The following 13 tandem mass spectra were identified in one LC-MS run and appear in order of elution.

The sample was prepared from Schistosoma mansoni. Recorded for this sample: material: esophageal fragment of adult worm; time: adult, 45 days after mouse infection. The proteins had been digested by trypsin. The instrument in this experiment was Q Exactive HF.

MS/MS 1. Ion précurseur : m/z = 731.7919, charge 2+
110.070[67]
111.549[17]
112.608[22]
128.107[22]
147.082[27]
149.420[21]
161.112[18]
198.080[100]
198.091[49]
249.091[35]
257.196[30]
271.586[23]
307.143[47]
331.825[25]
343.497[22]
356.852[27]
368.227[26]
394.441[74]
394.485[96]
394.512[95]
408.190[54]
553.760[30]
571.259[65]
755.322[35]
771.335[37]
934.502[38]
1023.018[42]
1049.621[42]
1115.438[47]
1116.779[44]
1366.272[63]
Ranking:
#1 VTM[+15.9949]NDDAEYTC[+57.0215]K (confidence 90%)
Explained intensity: 19%
Marked peaks: 307.143 (y2), 408.190 (y3), 571.259 (y4), 771.335 (y6), 1115.438 (y9)

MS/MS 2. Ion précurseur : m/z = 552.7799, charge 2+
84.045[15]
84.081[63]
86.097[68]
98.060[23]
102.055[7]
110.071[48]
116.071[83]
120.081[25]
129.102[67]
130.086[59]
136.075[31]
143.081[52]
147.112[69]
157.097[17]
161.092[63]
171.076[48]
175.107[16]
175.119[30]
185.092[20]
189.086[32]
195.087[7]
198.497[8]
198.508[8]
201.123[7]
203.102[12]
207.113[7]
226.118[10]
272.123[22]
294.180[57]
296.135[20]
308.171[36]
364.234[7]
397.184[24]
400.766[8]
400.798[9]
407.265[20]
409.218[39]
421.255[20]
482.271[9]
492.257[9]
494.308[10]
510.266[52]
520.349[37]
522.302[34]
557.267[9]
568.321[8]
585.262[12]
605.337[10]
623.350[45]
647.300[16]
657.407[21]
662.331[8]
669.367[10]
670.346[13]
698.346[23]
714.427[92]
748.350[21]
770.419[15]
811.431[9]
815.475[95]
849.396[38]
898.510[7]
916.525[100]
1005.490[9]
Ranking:
#1 VGVTTDEIDR (confidence 90%)
Explained intensity: 15%
Marked peaks: 175.119 (y1), 647.300 (y5), 748.350 (y6), 849.396 (y7), 1005.490 (y9), 157.097 (b2), 129.102 (a2), 84.045 (imm E-H2O), 86.097 (imm L/I), 102.055 (imm E)
Probable co-eluting peptide: STTTGHLIFK/2 at m/z 552.80, with 147.112 (y1), 189.086 (b2), 294.180 (y2), 407.265 (y3), 520.349 (y4), 585.262 (b6), 657.407 (y5), 698.346 (b7), 714.427 (y6), 811.431 (b8), 815.475 (y7), 916.525 (y8)

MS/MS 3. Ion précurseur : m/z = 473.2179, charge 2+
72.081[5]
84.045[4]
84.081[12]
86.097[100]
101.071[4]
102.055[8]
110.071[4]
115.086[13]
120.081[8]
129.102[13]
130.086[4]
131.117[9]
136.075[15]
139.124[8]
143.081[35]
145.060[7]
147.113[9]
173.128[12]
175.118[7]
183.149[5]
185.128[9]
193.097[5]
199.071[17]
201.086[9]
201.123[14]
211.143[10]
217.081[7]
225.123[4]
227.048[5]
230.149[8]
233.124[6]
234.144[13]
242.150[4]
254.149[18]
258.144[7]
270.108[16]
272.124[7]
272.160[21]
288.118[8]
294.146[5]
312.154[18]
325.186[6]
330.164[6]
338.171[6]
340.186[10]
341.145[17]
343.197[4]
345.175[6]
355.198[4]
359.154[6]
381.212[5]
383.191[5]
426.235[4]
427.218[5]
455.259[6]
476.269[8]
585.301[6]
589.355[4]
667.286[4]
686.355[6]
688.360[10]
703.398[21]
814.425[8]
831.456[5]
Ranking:
#1 SGDTGFFSK (confidence 90%)
Explained intensity: 13%
Marked peaks: 147.113 (y1), 234.144 (y2), 381.212 (y3), 585.301 (y5), 686.355 (y6), 145.060 (b2), 129.102 (y1-H2O), 130.086 (y1-NH3), 84.081 (imm K-NH3), 120.081 (imm F)
Probable co-eluting peptide: IQNLLESK/2 at m/z 472.77, with 242.150 (b2), 476.269 (y4), 589.355 (y5), 703.398 (y6), 831.456 (y7)

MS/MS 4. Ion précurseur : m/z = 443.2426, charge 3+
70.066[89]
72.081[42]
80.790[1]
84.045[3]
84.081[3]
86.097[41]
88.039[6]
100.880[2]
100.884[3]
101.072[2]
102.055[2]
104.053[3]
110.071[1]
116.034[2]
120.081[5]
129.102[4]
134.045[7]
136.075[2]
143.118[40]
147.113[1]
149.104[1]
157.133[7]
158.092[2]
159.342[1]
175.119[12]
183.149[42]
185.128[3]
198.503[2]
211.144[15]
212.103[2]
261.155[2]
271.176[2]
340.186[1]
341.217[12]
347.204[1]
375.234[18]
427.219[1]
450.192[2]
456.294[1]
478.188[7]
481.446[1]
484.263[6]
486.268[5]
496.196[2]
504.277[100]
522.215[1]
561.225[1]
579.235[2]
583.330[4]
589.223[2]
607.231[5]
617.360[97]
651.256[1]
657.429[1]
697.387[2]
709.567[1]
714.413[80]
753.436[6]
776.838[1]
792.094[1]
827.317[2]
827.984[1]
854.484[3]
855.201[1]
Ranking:
#1 LASAMTGLVHATR (confidence 99%)
Explained intensity: 18%
Marked peaks: 175.119 (y1), 347.204 (y3), 484.263 (y4), 583.330 (y5), 753.436 (y7), 854.484 (y8), 185.128 (b2), 158.092 (y1-NH3), 157.133 (a2), 72.081 (imm V), 86.097 (imm L/I), 104.053 (imm M), 110.071 (imm H)

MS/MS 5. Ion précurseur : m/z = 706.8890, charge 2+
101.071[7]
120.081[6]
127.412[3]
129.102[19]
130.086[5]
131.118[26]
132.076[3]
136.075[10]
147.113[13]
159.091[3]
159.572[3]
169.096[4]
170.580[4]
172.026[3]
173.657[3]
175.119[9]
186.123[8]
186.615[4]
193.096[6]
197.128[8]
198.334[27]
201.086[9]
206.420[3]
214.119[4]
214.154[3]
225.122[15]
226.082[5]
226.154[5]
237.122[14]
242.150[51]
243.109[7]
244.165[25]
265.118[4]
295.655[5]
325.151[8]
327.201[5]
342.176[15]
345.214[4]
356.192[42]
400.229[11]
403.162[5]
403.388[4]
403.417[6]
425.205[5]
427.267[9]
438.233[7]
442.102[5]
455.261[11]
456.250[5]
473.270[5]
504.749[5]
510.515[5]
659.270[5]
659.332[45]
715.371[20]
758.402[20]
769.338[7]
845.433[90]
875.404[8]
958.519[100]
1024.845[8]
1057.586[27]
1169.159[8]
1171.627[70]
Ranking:
#1 IQNVLSVGEQTPK (confidence 99%)
Explained intensity: 69%
Marked peaks: 147.113 (y1), 244.165 (y2), 345.214 (y3), 473.270 (y4), 659.332 (y6), 758.402 (y7), 845.433 (y8), 958.519 (y9), 1057.586 (y10), 1171.627 (y11), 242.150 (b2), 356.192 (b3), 455.261 (b4), 129.102 (y1-H2O), 130.086 (y1-NH3), 226.154 (y2-H2O), 327.201 (y3-H2O), 225.122 (b2-NH3), 438.233 (b4-NH3), 214.154 (a2), 427.267 (a4), 186.123 (int NV-CO), 214.119 (int NV), 243.109 (int QN), 342.176 (int QNV), 101.071 (imm Q)

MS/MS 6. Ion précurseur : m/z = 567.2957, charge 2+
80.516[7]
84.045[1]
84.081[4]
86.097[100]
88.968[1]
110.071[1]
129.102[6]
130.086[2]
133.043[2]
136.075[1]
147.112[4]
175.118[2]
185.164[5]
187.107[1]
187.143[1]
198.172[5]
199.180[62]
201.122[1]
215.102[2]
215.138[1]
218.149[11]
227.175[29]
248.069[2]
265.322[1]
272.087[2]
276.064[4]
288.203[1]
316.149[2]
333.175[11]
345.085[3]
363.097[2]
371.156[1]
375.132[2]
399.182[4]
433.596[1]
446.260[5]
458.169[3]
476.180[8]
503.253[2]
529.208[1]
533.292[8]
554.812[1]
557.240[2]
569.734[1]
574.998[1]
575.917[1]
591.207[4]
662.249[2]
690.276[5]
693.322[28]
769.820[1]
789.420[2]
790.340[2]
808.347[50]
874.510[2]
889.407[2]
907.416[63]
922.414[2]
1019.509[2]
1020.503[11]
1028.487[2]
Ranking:
#1 LLVDC[+57.0215]SLDAK (confidence 99%)
Explained intensity: 85%
Marked peaks: 147.112 (y1), 218.149 (y2), 333.175 (y3), 446.260 (y4), 533.292 (y5), 693.322 (y6), 808.347 (y7), 907.416 (y8), 1020.503 (y9), 227.175 (b2), 129.102 (y1-H2O), 130.086 (y1-NH3), 201.122 (y2-NH3), 316.149 (y3-NH3), 790.340 (y7-H2O), 889.407 (y8-H2O), 199.180 (a2), 187.107 (int VD-CO), 215.102 (int VD), 248.069 (int C[+57.0215]S), 276.064 (int DC[+57.0215]), 345.085 (int DC[+57.0215]S-H2O), 363.097 (int DC[+57.0215]S), 375.132 (int VDC[+57.0215]), 476.180 (int DC[+57.0215]SL), 84.081 (imm K-NH3), 86.097 (imm L/I), 133.043 (imm C(cam))

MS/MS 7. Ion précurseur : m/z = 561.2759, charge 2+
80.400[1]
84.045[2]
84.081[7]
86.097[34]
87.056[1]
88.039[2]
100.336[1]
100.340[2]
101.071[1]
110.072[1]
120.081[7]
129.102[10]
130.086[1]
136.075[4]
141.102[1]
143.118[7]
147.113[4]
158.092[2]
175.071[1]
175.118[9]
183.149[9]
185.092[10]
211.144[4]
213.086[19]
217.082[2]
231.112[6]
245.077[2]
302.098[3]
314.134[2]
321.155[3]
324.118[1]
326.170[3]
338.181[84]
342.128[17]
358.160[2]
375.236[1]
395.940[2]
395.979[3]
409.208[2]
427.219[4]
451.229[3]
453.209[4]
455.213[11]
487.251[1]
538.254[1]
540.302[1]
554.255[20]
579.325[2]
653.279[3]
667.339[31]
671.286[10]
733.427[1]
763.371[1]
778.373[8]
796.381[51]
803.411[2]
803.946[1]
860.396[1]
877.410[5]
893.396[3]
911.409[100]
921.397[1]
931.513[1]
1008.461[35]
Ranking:
#1 LPDELTDYR (confidence 99%)
Explained intensity: 85%
Marked peaks: 175.118 (y1), 338.181 (y2), 453.209 (y3), 554.255 (y4), 667.339 (y5), 796.381 (y6), 911.409 (y7), 1008.461 (y8), 211.144 (b2), 326.170 (b3), 455.213 (b4), 158.092 (y1-NH3), 321.155 (y2-NH3), 778.373 (y6-H2O), 893.396 (y7-H2O), 183.149 (a2), 427.219 (a4), 185.092 (int PD-CO), 213.086 (int PD), 217.082 (int TD), 245.077 (int DE), 324.118 (int PDE-H2O), 342.128 (int PDE), 358.160 (int DEL), 671.286 (int PDELTD), 84.045 (imm E-H2O), 86.097 (imm L/I), 88.039 (imm D), 136.075 (imm Y)

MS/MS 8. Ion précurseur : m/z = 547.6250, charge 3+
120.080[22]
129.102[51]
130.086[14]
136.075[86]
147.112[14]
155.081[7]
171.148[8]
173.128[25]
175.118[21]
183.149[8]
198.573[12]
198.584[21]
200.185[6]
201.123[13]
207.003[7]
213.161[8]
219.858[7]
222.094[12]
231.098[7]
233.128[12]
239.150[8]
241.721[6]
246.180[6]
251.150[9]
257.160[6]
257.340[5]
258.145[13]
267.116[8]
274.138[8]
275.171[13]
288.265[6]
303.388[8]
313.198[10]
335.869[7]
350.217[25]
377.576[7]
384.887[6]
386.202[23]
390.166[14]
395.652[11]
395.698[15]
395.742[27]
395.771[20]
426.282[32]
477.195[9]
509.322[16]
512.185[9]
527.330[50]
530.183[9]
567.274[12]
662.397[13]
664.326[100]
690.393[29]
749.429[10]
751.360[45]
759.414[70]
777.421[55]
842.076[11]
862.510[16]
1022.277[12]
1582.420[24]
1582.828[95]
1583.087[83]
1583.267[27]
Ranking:
#1 RGVITYSLSPYEQK (confidence 99%)
Explained intensity: 54%
Marked peaks: 147.112 (y1), 275.171 (y2), 567.274 (y4), 664.326 (y5), 751.360 (y6), 313.198 (b3), 426.282 (b4), 527.330 (b5), 690.393 (b6), 777.421 (b7), 129.102 (y1-H2O), 130.086 (y1-NH3), 257.160 (y2-H2O), 258.145 (y2-NH3), 386.202 (y3-H2O), 509.322 (b5-H2O), 759.414 (b7-H2O), 662.397 (a6), 749.429 (a7), 173.128 (int SL-CO), 201.123 (int SL), 213.161 (int VI), 390.166 (int PYE), 477.195 (int SPYE), 136.075 (imm Y)

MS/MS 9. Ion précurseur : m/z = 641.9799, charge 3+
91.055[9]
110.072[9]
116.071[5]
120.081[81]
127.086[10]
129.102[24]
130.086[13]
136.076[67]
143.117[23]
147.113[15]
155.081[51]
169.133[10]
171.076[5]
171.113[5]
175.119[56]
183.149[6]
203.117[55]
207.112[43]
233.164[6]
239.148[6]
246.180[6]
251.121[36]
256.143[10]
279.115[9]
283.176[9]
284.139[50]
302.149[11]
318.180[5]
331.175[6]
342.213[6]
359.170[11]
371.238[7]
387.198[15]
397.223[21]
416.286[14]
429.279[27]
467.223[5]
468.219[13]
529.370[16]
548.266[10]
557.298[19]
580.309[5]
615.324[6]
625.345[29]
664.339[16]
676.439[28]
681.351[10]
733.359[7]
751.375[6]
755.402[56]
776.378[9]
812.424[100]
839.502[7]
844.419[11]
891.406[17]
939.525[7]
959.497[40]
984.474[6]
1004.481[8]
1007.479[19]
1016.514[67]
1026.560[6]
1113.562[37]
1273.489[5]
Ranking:
#1 TTTSTGSAPLYYTIEYR (confidence 90%)
Explained intensity: 13%
Marked peaks: 175.119 (y1), 467.223 (y3), 580.309 (y4), 681.351 (y5), 844.419 (y6), 1007.479 (y7), 136.076 (imm Y)

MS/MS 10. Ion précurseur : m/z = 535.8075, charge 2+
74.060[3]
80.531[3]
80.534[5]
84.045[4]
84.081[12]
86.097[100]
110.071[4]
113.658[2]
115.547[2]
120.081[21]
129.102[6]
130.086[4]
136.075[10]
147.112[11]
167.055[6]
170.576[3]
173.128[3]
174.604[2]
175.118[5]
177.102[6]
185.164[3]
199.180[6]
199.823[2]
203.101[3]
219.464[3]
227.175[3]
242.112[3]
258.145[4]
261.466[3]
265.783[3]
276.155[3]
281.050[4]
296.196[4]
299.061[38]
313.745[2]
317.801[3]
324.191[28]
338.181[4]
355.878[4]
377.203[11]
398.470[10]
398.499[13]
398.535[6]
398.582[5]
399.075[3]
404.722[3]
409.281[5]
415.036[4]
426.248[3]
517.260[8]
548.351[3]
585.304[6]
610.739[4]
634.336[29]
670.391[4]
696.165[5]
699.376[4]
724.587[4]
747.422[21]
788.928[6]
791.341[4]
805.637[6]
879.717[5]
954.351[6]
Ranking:
#1 [-17.0265]-QLVLVGTTEK (confidence 99%)
Explained intensity: 49%
Marked peaks: 147.112 (y1), 276.155 (y2), 377.203 (y3), 634.336 (y6), 747.422 (y7), 324.191 (b3), 129.102 (y1-H2O), 130.086 (y1-NH3), 258.145 (y2-H2O), 517.260 (y5-H2O), 84.045 (a1), 296.196 (a3), 203.101 (int TT), 74.060 (imm T), 84.081 (imm K-NH3), 86.097 (imm L/I)

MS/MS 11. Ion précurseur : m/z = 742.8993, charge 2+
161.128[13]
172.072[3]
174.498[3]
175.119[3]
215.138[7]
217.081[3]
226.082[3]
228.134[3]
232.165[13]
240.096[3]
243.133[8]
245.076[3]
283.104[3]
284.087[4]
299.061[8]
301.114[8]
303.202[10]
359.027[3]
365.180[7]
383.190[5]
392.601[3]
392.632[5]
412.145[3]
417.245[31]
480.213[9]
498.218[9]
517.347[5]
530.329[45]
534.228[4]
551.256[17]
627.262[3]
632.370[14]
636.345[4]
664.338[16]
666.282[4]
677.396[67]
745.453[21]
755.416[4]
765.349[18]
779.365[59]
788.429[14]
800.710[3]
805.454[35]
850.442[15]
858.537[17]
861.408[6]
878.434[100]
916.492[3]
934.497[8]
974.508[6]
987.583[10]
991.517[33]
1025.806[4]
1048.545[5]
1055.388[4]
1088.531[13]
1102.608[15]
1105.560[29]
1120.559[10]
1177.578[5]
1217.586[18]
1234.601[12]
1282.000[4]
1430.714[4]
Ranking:
#1 [-17.0265]-QVATDELIDTLRK (confidence 90%)
Explained intensity: 14%
Marked peaks: 517.347 (y4), 632.370 (y5), 745.453 (y6), 858.537 (y7), 987.583 (y8), 1102.608 (y9), 383.190 (b4), 498.218 (b5), 627.262 (b6), 365.180 (b4-H2O), 480.213 (b5-H2O)

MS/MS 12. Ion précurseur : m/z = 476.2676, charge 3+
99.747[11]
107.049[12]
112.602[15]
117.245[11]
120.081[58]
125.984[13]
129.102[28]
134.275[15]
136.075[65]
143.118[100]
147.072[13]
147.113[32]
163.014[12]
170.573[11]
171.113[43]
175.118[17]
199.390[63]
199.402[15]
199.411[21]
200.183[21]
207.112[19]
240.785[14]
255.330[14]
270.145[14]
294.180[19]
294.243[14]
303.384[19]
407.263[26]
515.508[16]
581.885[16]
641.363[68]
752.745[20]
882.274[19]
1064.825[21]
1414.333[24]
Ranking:
#1 AVSSLTGGIAYLFK (confidence 90%)
Explained intensity: 49%
Marked peaks: 147.113 (y1), 294.180 (y2), 407.263 (y3), 641.363 (y5), 171.113 (b2), 129.102 (y1-H2O), 143.118 (a2), 120.081 (imm F), 136.075 (imm Y)

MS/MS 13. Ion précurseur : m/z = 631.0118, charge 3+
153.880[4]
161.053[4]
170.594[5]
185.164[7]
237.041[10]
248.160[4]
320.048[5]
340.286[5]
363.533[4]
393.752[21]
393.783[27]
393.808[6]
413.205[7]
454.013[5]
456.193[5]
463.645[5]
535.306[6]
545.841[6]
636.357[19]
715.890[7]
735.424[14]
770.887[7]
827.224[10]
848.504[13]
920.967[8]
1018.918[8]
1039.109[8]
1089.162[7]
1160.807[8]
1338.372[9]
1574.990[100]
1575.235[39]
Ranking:
#1 ELSTVADDVIIVTSSLTK (confidence 90%)
Explained intensity: 16%
Marked peaks: 248.160 (y2), 535.306 (y5), 636.357 (y6), 735.424 (y7), 848.504 (y8), 413.205 (b4-H2O)